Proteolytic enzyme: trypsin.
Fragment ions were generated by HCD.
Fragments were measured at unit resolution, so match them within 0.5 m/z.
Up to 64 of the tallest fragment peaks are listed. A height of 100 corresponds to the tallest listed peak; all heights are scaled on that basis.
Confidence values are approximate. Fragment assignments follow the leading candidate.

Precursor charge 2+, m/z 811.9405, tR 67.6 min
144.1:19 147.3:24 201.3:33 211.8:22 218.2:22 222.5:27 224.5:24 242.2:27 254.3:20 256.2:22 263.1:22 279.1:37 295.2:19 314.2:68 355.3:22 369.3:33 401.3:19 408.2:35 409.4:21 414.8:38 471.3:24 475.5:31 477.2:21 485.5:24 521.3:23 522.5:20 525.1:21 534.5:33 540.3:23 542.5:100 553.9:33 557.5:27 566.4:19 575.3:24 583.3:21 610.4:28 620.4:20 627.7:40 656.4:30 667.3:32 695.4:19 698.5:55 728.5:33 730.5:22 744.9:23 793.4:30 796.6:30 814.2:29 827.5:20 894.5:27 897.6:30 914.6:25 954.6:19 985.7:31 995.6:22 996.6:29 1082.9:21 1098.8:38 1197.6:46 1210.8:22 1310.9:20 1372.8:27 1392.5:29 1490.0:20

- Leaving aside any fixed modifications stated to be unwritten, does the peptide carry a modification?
  No, none.

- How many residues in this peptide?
  Residues: 17.

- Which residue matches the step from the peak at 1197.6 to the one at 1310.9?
  The distance between the peaks is 113.3, which fits the residue mass of leucine or isoleucine (L/I), 113.1.

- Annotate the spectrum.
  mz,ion
147.3,y1 +K
218.2,y2 +A
542.5,y6
914.6,y9 +QED
985.7,y10 +A
1098.8,y11 +L
1197.6,y12 +V
1310.9,y13 +L
242.2,b3 +GPS
897.6,y9-NH3
295.2,b4-H2O
408.2,b5-H2O
620.4,b7-H2O
610.4,a7

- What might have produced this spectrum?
    GPSALVLAQEDPAGVAK, 99%

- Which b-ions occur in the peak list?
  b3.

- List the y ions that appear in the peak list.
  y1, y2, y6, y9, y10, y11, y12 and y13.